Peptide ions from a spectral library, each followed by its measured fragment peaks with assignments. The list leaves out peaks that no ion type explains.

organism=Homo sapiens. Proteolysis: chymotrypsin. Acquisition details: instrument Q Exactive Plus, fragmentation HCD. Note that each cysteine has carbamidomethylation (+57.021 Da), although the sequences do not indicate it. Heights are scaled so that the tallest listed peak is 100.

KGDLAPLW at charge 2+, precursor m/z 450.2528
- 159.09 | 49.4 (imm W)
- 187.09 | 9.9 (y1-H2O)
- 205.10 | 100.0 (y1)
- 301.15 | 8.3 (b3)
- 318.18 | 10.4 (y2)
- 414.24 | 9.4 (b4)
- 485.27 | 82.3 (b5)
- 582.32 | 21.8 (b6)
- 667.42 | 24.2 (a7)
- 695.41 | 67.0 (b7)
Estimated confidence: 99%

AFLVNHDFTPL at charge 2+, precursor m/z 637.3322
- 110.07 | 2.9 (imm H)
- 120.08 | 13.4 (imm F)
- 171.11 | 2.9 (internal TP-CO)
- 191.12 | 13.8 (a2)
- 199.11 | 1.6 (internal TP)
- 211.14 | 1.6 (y2-H2O)
- 219.11 | 11.9 (b2)
- 229.15 | 100.0 (y2)
- 252.11 | 2.7 (internal NH)
- 253.09 | 1.8 (internal HD)
- 330.20 | 3.5 (y3)
- 332.20 | 6.1 (b3)
- 367.14 | 3.5 (internal NHD)
- 466.20 | 2.1 (internal VNHD)
- 501.21 | 1.3 (internal HDFT)
- 514.20 | 2.1 (internal NHDF)
- 654.37 | 2.5 (a6)
- 682.37 | 4.4 (b6)
- 780.37 | 1.6 (b7-NH3)
- 797.39 | 7.8 (b7)
- 916.46 | 2.6 (a8)
- 927.43 | 1.4 (b8-NH3)
- 944.46 | 8.0 (b8)
- 1017.51 | 3.3 (a9)
- 1027.50 | 10.9 (b9-H2O)
- 1045.51 | 8.8 (b9)
- 1055.55 | 1.6 (y9)
Estimated confidence: 99%